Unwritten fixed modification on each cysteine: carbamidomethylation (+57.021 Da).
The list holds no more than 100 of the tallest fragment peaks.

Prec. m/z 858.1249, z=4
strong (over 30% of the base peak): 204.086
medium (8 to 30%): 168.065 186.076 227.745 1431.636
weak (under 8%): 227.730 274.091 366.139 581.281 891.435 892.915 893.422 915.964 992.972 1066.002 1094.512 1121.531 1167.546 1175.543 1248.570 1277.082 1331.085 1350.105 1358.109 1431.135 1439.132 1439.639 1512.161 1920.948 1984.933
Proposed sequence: unidentified
Neutral mass: 3428.470 Da

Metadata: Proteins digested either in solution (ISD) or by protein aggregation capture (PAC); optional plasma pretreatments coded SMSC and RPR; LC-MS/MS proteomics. Proteins were proteolysed with trypsin. Ions fragmented via HCD.